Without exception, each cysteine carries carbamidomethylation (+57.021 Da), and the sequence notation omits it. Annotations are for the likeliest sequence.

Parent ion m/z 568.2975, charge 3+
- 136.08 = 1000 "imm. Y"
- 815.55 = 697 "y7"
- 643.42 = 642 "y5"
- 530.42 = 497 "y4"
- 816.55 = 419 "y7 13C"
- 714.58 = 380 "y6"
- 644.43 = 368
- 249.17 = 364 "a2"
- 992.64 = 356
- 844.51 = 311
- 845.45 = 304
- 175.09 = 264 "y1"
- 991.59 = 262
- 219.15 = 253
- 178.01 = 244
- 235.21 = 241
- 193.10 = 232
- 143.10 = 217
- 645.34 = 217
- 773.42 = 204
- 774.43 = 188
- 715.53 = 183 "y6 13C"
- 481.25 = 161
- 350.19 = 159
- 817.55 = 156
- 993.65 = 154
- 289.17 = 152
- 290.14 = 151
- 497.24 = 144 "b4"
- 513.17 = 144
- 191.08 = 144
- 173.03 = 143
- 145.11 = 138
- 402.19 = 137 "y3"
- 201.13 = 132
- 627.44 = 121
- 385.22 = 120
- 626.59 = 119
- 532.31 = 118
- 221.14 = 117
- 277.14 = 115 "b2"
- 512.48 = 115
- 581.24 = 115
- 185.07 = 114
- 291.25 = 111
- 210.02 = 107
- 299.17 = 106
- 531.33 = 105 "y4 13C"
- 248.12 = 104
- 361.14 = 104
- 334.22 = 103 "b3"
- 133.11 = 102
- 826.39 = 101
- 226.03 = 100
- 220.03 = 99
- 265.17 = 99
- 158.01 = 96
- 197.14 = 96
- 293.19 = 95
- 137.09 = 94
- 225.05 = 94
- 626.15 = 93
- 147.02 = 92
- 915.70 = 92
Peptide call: YLGYEYVTALQNLR
Chance of being right: 99%
Theoretical neutral mass: 1701.8726 Da
Mass error: -1.1 ppm
Termini: one end was not made by the enzyme

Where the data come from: Digest: trypsin. Fragmentation = HCD. Fragment masses are of low resolution, good to about 0.5 m/z.